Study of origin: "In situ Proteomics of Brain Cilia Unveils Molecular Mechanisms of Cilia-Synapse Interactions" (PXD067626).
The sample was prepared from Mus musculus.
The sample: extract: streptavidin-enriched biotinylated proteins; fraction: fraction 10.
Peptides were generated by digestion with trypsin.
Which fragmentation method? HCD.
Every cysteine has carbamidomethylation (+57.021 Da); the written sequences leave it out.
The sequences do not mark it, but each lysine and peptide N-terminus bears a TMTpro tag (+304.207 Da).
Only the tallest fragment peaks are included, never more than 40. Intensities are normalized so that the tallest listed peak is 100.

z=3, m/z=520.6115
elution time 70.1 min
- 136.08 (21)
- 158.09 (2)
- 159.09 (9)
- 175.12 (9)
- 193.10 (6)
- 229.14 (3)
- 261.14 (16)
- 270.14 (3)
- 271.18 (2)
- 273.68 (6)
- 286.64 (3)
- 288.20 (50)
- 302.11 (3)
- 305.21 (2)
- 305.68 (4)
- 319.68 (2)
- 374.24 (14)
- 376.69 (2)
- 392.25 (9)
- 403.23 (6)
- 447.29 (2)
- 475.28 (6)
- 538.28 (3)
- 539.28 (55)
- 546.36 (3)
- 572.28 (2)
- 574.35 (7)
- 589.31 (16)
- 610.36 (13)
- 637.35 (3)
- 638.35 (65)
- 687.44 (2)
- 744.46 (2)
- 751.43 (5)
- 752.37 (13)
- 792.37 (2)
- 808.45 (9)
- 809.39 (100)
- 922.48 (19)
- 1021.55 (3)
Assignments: 175.12 is y1; 288.20 is y2; 403.23 is y3; 589.31 is y4; 752.37 is y5; 376.69 is y5^2; 809.39 is y6; 922.48 is y7; 1021.55 is y8; 392.25 is b1; 539.28 is b2; 638.35 is b3; 751.43 is b4; 808.45 is b5; 158.09 is y1-17; 271.18 is y2-17; 572.28 is y4-17; 286.64 is y4-17^2; 792.37 is y6-17; 475.28 is b2-64; 574.35 is b3-64; 687.44 is b4-64; 744.46 is b5-64; 610.36 is a3; 302.11 is internal-WD; 136.08 is Imm-Y; 159.09 is Imm-W; 305.21 is intact tag
Possible sequences: {"SM[Oxidation]VLGYWDIR": "99%"}
Modified residues: oxidation on M2; Chemical formula: C65[13C]7H111N15[15N]2O19S; Mass error: -0.7 ppm; Share of listed intensity explained: 87%; Backbone bonds with an ion: 9 of 9; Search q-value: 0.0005; Source protein: Glutathione S-transferase Mu 5 (Gstm5, P48774); Location: 5-14; Stretches of unproven order: none